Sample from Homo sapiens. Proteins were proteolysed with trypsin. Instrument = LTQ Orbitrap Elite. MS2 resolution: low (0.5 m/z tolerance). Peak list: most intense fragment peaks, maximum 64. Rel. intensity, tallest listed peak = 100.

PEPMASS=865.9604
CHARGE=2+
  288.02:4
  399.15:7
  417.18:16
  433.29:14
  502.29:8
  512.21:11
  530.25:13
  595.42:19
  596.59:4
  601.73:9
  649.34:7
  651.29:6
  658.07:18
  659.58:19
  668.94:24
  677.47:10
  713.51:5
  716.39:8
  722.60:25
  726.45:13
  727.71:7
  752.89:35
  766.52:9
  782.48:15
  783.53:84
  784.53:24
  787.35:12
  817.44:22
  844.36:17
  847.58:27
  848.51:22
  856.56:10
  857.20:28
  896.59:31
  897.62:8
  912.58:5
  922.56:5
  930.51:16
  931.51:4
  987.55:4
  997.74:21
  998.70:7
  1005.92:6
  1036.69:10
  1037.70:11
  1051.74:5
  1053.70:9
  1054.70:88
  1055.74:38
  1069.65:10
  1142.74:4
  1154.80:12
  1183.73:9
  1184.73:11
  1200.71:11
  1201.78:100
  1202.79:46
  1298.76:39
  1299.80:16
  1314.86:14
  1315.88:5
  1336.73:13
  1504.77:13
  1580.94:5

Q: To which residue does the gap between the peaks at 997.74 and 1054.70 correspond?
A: Gap of 56.96 observed, consistent with residue mass 57.02 for glycine (G).

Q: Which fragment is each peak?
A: 433.29 y4, 595.42 y5 +R(+6.02), 726.45 y6 +M, 783.53 y7 +G, 896.59 y8 +I, 997.74 y9 +T, 1054.70 y10 +G, 1201.78 y11 +F, 601.73 y11(2+), 1314.86 y12 +I, 658.07 y12(2+), 722.60 y13(2+) +E, 787.35 y14(2+) +E, 417.18 b4, 530.25 b5 +I, 677.47 b6 +F, 1298.76 b12, 1580.94 b15 +PNA, 766.52 y7-NH3, 1036.69 y10-H2O, 1037.70 y10-NH3, 1183.73 y11-H2O, 1184.73 y11-NH3, 713.51 y13-H2O(2+), 399.15 b4-H2O, 512.21 b5-H2O, 716.39 b7-H2O, 817.44 b8-H2O, 930.51 b9-H2O, 987.55 b10-H2O, 502.29 a5, 649.34 a6, 857.20 precursor-H2O(2+), 596.59 y5 13C, 784.53 y7 13C, 897.62 y8 13C, 931.51 b9-H2O 13C, 998.70 y9 13C, 1055.74 y10 13C, 1202.79 y11 13C, 1299.80 b12 13C, 1315.88 y12 13C

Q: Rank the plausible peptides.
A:
1. TGEEIFGTIGMR(+6.02)PNAK(+4.03) (confidence 99%)